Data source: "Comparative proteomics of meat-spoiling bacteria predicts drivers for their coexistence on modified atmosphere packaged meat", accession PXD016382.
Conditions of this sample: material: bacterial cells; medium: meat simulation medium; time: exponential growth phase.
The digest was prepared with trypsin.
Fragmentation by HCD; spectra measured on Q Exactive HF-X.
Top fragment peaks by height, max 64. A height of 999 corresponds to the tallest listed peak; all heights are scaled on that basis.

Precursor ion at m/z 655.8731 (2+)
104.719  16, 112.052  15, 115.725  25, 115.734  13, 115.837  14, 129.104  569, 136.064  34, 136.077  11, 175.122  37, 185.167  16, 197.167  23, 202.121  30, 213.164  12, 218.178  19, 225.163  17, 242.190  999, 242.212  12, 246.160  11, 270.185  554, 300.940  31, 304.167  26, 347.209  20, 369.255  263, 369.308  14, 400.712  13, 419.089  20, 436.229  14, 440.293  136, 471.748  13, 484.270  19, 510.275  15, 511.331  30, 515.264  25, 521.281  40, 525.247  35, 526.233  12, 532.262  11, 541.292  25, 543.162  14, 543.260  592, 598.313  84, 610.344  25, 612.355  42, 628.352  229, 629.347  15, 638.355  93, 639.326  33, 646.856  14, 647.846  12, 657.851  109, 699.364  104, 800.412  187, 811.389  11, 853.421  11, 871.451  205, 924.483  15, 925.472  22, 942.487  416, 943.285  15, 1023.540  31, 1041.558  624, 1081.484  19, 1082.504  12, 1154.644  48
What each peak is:
- a2+, 242.190
- y11+, 1041.558
- a1+, 129.104
- b2+, 270.185
- y10+, 942.487
- b3+, 369.255
- y9+, 871.451
- y8+, 800.412
- b4+, 440.293
- y7+, 699.364
- y6+, 598.313
- y12+, 1154.644
- y11++, 521.281
- y1+, 175.122
- y11-H2O+, 1023.540
- b5+, 511.331
- y5+, 541.292
- y3+, 347.209
- y4+, 484.270
- IV-CO internal, 185.167
- y10-H2O+, 924.483
- y9++, 436.229
- y10++, 471.748
- y8++, 400.712
- IV internal, 213.164
- y2+, 246.160
Ranked matches:
1) (+57.02)-VIVAATTGGHTAR - moderate